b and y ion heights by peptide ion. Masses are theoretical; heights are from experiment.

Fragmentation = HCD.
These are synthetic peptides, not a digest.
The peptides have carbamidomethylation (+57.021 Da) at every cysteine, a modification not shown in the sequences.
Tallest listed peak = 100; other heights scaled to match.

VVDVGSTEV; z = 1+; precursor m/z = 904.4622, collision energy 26
[199.144, 16] (b2)
[247.129, 11] (y2)
[314.171, 100] (b3)
[348.177, 16] (y3)
[413.239, 45] (b4)
[435.209, 9] (y4)
[470.261, 59] (b5)
[492.230, 29] (y5)
[557.293, 39] (b6)
[591.298, 51] (y6)
[658.341, 32] (b7)
[706.325, 36] (y7)
[787.383, 72] (b8)
[805.394, 6] (y8)

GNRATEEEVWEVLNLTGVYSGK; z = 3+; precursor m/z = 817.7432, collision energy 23
[454.230, 33] (y4)
[610.320, 50] (y6)
[651.291, 100] (b11++)
[700.826, 83] (b12++)
[711.367, 67] (y7)
[757.368, 33] (b13++)
[814.389, 33] (b14++)
[824.451, 33] (y8)
[870.931, 50] (b15++)
[921.455, 33] (b16++)
[938.494, 100] (y9)
[986.454, 50] (b9)
[1051.578, 50] (y10)
[1150.647, 17] (y11)
[1301.576, 17] (b11)

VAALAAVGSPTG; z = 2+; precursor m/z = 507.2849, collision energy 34
[171.113, 59] (b2)
[177.087, 9] (y2)
[242.150, 45] (b3)
[274.140, 95] (y3)
[355.234, 11] (b4)
[361.172, 6] (y4)
[418.193, 3] (y5)
[426.271, 20] (b5)
[497.308, 22] (b6)
[517.262, 7] (y6)
[596.377, 4] (b7)
[659.336, 53] (y8)
[772.420, 100] (y9)

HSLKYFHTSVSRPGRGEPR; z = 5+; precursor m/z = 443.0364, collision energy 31
[175.119, 41] (y1)
[225.098, 33] (b2)
[272.172, 75] (y2)
[315.174, 9] (b5++)
[338.182, 15] (b3)
[384.709, 17] (y7++)
[388.708, 4] (b6++)
[399.886, 14] (y11+++)
[433.569, 92] (y12+++)
[457.238, 10] (b7++)
[458.236, 3] (y4)
[466.277, 11] (b4)
[479.255, 100] (y13+++)
[506.276, 9] (y9++)
[507.761, 4] (b8++)
[514.272, 17] (b13+++)
[528.278, 57] (y14+++)
[582.633, 48] (y15+++)
[599.326, 15] (y11++)
[614.337, 4] (y5)
[625.331, 30] (y16+++)
[629.341, 8] (b5)
[649.850, 19] (y12++)
[776.409, 6] (b6)

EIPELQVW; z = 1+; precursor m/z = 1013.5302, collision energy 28
[205.097, 11] (y1)
[340.187, 41] (b3)
[432.224, 9] (y3)
[469.229, 24] (b4)
[582.313, 15] (b5)
[710.372, 27] (b6)
[771.404, 100] (y6)
[809.440, 41] (b7)

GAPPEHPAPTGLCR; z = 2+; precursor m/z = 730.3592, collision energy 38
[175.119, 10] (y1)
[226.119, 3] (b3)
[504.756, 6] (y9++)
[505.255, 5] (y4)
[589.273, 7] (b6)
[617.803, 7] (y11++)
[666.330, 41] (y12++)
[686.326, 4] (b7)
[703.356, 15] (y6)
[757.363, 3] (b8)
[774.393, 8] (y7)
[854.416, 4] (b9)
[871.445, 100] (y8)
[1008.504, 13] (y9)
[1137.547, 6] (y10)
[1234.600, 18] (y11)

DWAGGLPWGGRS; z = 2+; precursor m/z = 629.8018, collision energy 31
[302.114, 37] (b2)
[319.172, 2] (y3)
[330.167, 6] (y6++)
[373.151, 7] (b3)
[376.194, 8] (y4)
[430.172, 3] (b4)
[487.194, 10] (b5)
[562.273, 4] (y5)
[572.288, 10] (y11++)
[600.278, 5] (b6)
[659.326, 100] (y6)
[772.410, 9] (y7)
[829.432, 12] (y8)
[886.453, 55] (y9)
[957.490, 58] (y10)

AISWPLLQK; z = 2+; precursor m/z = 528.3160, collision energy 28
[147.113, 3] (y1)
[185.128, 28] (b2)
[272.160, 10] (b3)
[275.171, 6] (y2)
[299.700, 4] (y5++)
[388.255, 6] (y3)
[392.739, 2] (y6++)
[436.255, 1] (y7++)
[501.340, 2] (y4)
[598.392, 91] (y5)
[784.472, 18] (y6)
[871.504, 100] (y7)

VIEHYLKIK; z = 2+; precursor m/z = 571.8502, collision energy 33
[147.113, 100] (y1)
[213.160, 57] (b2)
[240.134, 3] (b4++)
[260.197, 54] (y2)
[342.202, 6] (b3)
[388.292, 32] (y3)
[401.253, 61] (y6++)
[442.255, 3] (b7++)
[465.774, 43] (y7++)
[479.261, 31] (b4)
[498.797, 9] (b8++)
[501.376, 39] (y4)
[522.316, 65] (y8++)
[642.325, 54] (b5)
[664.439, 73] (y5)
[755.409, 42] (b6)
[801.498, 61] (y6)
[883.504, 29] (b7)
[930.541, 93] (y7)
[996.588, 16] (b8)
[1043.625, 12] (y8)

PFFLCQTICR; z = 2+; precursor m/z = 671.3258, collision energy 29
[175.119, 13] (y1)
[245.128, 85] (b2)
[335.150, 15] (y2)
[392.197, 60] (b3)
[419.189, 5] (y6++)
[448.234, 10] (y3)
[505.281, 5] (b4)
[549.281, 27] (y4)
[622.799, 3] (y9++)
[665.312, 4] (b5)
[677.340, 29] (y5)
[837.371, 98] (y6)
[950.455, 82] (y7)
[1097.523, 100] (y8)
[1244.591, 28] (y9)

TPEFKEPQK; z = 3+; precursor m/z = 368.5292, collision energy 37
[147.113, 23] (y1)
[186.616, 7] (y3++)
[199.108, 75] (b2)
[275.171, 16] (y2)
[302.160, 5] (b5++)
[315.184, 2] (y5++)
[328.150, 5] (b3)
[372.224, 100] (y3)
[388.719, 3] (y6++)
[501.267, 9] (y4)
[603.314, 2] (b5)
[629.362, 9] (y5)
[776.430, 6] (y6)
[905.473, 4] (y7)

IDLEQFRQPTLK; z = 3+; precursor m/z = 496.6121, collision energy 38
[147.113, 89] (y1)
[229.118, 100] (b2)
[260.197, 51] (y2)
[361.245, 9] (y3)
[458.297, 33] (y4)
[509.296, 18] (y8++)
[573.817, 29] (y9++)
[586.356, 7] (y5)
[630.359, 40] (y10++)
[687.872, 49] (y11++)
[742.457, 22] (y6)
[889.525, 42] (y7)
[1017.584, 38] (y8)
[1146.627, 27] (y9)
[1228.632, 9] (b10)

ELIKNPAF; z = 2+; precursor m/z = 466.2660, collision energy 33
[166.086, 100] (y1)
[237.123, 10] (y2)
[243.134, 30] (b2)
[334.176, 38] (y3)
[448.219, 16] (y4)
[484.313, 14] (b4)
[576.314, 30] (y5)
[598.356, 82] (b5)
[689.398, 22] (y6)
[695.409, 2] (b6)
[766.446, 6] (b7)